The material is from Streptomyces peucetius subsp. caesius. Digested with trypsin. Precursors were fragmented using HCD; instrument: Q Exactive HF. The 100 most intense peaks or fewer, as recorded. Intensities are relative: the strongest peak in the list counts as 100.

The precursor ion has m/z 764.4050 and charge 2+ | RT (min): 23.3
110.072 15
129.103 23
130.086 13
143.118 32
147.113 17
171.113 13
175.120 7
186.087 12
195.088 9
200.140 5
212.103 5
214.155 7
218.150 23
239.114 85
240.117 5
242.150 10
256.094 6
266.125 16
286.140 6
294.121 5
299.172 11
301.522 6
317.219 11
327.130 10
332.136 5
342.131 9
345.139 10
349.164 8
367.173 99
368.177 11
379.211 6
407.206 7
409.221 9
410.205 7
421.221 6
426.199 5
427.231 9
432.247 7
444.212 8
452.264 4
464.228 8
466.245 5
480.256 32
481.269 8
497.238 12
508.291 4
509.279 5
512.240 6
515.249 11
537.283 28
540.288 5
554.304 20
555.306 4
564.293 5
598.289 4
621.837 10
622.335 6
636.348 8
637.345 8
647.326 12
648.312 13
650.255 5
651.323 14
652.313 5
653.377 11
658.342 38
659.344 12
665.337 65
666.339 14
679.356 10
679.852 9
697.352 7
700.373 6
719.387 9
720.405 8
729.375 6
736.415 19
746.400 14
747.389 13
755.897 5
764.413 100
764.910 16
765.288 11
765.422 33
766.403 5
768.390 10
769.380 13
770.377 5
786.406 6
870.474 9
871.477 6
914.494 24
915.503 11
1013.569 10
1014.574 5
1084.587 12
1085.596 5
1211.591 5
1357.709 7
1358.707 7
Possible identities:
1) AVDGTAVKQPEDVAK - 0.99
Peak assignments: 147.113 is y1, 218.150 is y2, 317.219 is y3, 432.247 is y4, 658.342 is y6, 786.406 is y7, 914.494 is y8, 1013.569 is y9, 1084.587 is y10, 621.837 is y12²⁺, 1357.709 is y13, 679.356 is y13²⁺, 171.113 is b2, 286.140 is b3, 444.212 is b5, 515.249 is b6, 870.474 is b9, 1211.591 is b12, 129.103 is y1-H2O, 130.086 is y1-NH3, 200.140 is y2-H2O, 768.390 is y7-H2O, 769.380 is y7-NH3, 426.199 is b5-H2O, 497.238 is b6-H2O, 427.231 is b9-NH3²⁺, 647.326 is b13-NH3²⁺, 143.118 is a2, 755.897 is p-NH3²⁺, 342.131 is internal-PED, 345.139 is internal-DGTA, 512.240 is internal-PEDVA, 622.335 is y12²⁺ isotope, 659.344 is y6 isotope, 679.852 is y13²⁺ isotope, 770.377 is y7-NH3 isotope, 871.477 is b9 isotope, 915.503 is y8 isotope, 1014.574 is y9 isotope, 1085.596 is y10 isotope, 1358.707 is y13 isotope